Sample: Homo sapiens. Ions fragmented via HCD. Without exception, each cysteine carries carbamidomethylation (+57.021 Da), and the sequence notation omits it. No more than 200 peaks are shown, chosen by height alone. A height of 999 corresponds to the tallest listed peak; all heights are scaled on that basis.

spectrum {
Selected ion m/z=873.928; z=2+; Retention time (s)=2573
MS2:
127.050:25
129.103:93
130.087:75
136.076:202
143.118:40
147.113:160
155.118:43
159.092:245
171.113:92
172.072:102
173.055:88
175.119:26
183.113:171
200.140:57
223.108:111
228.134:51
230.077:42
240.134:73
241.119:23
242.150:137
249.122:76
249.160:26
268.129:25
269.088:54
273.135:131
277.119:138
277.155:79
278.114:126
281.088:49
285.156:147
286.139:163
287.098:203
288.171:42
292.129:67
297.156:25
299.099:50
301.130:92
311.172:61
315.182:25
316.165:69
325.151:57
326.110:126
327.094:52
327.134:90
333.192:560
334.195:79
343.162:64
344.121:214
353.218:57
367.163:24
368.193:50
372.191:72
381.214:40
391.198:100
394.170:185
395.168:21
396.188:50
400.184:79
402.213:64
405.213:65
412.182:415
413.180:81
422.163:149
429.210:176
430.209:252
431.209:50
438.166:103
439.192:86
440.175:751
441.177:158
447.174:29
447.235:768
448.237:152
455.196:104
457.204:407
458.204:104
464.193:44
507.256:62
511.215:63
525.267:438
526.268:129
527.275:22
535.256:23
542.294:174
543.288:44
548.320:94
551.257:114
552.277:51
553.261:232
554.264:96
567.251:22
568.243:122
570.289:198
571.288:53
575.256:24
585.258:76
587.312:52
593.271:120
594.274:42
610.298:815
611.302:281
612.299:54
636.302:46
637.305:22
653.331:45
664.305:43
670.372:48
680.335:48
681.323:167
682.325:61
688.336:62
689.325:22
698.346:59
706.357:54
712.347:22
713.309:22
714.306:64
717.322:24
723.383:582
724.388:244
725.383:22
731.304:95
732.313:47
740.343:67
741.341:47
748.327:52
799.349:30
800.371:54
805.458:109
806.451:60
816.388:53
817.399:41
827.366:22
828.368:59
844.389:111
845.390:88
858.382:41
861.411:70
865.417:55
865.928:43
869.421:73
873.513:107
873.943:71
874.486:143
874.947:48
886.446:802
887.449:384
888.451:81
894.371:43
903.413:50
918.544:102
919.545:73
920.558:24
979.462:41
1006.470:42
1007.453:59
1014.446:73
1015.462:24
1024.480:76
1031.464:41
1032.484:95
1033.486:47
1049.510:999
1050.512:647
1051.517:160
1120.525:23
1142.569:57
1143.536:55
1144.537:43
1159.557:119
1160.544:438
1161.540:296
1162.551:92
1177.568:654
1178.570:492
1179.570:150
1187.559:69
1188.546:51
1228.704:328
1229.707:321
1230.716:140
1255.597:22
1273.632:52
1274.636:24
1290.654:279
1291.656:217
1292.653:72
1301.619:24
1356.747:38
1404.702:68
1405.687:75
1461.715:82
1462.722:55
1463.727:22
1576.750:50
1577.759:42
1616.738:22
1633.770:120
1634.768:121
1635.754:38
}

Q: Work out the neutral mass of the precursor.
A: Multiplying (m/z − 1.00728) by 2 gives a neutral mass of 1745.841 Da.

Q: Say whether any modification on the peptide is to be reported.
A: None to report.

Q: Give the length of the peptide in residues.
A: It contains 14 residues.

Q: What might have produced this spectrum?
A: IGDGNLQYYLYNWK (confident, 99%)

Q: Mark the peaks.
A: 129.10 -> y1-H2O+ | 130.09 -> y1-NH3+ | 136.08 -> immonium Y | 143.12 -> a2+ | 147.11 -> y1+ | 159.09 -> immonium W | 171.11 -> b2+ | 172.07 -> internal-GN | 173.06 -> internal-GD | 200.14 -> internal-NL-CO | 228.13 -> internal-NL | 230.08 -> internal-GDG | 242.15 -> internal-LQ | 249.16 -> internal-YL-CO | 268.13 -> b3-H2O+ | 273.14 -> internal-NW-CO | 277.16 -> internal-YL | 278.11 -> internal-YN | 285.16 -> internal-GNL | 286.14 -> b3+ | 287.10 -> internal-DGN | 292.13 -> internal-QY | 301.13 -> internal-NW | 315.18 -> y2-H2O+ | 316.17 -> y2-NH3+ | 325.15 -> b4-H2O+ | 327.13 -> internal-YY | 333.19 -> y2+ | 334.20 -> y2+ 13C | 343.16 -> b4+ | 344.12 -> internal-GDGN | 391.20 -> internal-LYN | 400.18 -> internal-DGNL | 405.21 -> internal-LQY | 429.21 -> a5+ | 430.21 -> y3-NH3+ | 431.21 -> y3-NH3+ 13C | 439.19 -> b5-H2O+ | 440.18 -> b5-NH3+ | 441.18 -> b5-NH3+ 13C | 447.24 -> y3+ | 448.24 -> y3+ 13C | 455.20 -> internal-QYY | 457.20 -> b5+ | 458.20 -> b5+ 13C | 464.19 -> internal-YNW | 542.29 -> a6+ | 552.28 -> b6-H2O+ | 553.26 -> b6-NH3+ | 554.26 -> internal-YLYN | 570.29 -> b6+ | 571.29 -> b6+ 13C | 593.27 -> y4-NH3+ | 594.27 -> y4-NH3+ 13C | 610.30 -> y4+ | 611.30 -> y4+ 13C | 680.34 -> b7-H2O+ | 681.32 -> b7-NH3+ | 682.33 -> b7-NH3+ 13C | 698.35 -> b7+ | 706.36 -> y5-NH3+ | 723.38 -> y5+ | 724.39 -> y5+ 13C | 844.39 -> b8-NH3+ | 845.39 -> b8-NH3+ 13C | 861.41 -> b8+ | 865.42 -> precursor-NH3++ | 869.42 -> y6-NH3+ | 886.45 -> y6+ | 887.45 -> y6+ 13C | 888.45 -> y6+ 13C2 | 1006.47 -> b9-H2O+ | 1007.45 -> b9-NH3+ | 1024.48 -> b9+ | 1032.48 -> y7-NH3+ | 1033.49 -> y7-NH3+ 13C | 1049.51 -> y7+ | 1050.51 -> y7+ 13C | 1051.52 -> y7+ 13C2 | 1120.53 -> b10-NH3+ | 1160.54 -> y8-NH3+ | 1161.54 -> y8-NH3+ 13C | 1162.55 -> y8-NH3+ 13C2 | 1177.57 -> y8+ | 1178.57 -> y8+ 13C | 1179.57 -> y8+ 13C2 | 1273.63 -> y9-NH3+ | 1274.64 -> y9-NH3+ 13C | 1290.65 -> y9+ | 1291.66 -> y9+ 13C | 1292.65 -> y9+ 13C2 | 1404.70 -> y10+ | 1461.72 -> y11+ | 1462.72 -> y11+ 13C | 1463.73 -> y11+ 13C2 | 1576.75 -> y12+ | 1577.76 -> y12+ 13C | 1616.74 -> y13-NH3+ | 1633.77 -> y13+ | 1634.77 -> y13+ 13C

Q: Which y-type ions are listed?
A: y1, y2, y3, y4, y5, y6, y7, y8, y9, y10, y11, y12 and y13.

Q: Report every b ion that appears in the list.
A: b2, b3, b4, b5, b6, b7, b8 and b9.

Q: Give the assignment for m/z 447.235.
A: Peak at m/z 447.235, assigned y3+: the last 3 residues (NWK), charge 1+.